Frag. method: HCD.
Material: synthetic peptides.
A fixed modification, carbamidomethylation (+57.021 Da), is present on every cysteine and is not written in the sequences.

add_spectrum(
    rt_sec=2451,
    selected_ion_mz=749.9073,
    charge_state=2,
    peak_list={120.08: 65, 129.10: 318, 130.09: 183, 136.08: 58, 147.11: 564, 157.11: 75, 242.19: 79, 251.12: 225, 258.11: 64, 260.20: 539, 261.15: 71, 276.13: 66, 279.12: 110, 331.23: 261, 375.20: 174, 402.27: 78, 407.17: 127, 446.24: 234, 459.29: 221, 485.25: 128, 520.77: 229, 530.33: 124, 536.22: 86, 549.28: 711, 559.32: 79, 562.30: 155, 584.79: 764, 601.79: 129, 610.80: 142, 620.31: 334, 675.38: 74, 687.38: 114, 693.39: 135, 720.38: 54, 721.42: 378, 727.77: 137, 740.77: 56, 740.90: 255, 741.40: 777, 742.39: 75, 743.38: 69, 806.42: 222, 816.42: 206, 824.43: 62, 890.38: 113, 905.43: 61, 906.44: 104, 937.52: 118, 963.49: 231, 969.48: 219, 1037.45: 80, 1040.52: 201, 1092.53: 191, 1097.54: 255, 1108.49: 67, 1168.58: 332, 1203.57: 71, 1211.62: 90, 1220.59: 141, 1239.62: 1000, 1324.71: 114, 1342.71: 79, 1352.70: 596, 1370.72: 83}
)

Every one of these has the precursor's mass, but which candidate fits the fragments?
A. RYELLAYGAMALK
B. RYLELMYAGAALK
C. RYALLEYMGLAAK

B, peptide RYLELMYAGAALK.

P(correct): 99%
Ions assigned:
  147.11 y1
  260.20 y2
  331.23 y3
  402.27 y4
  459.29 y5
  530.33 y6
  693.39 y7
  824.43 y8
  937.52 y9
  1342.71 y12
  562.30 b4
  675.38 b5
  806.42 b6
  969.48 b7
  485.25 b7^2
  1040.52 b8
  520.77 b8^2
  1097.54 b9
  549.28 b9^2
  1168.58 b10
  584.79 b10^2
  1239.62 b11
  620.31 b11^2
  1352.70 b12
  129.10 y1-18
  130.09 y1-17
  242.19 y2-18
  1211.62 a11
  1324.71 a12
  740.90 precursor-18^2
  741.40 precursor-17^2
  136.08 imm Y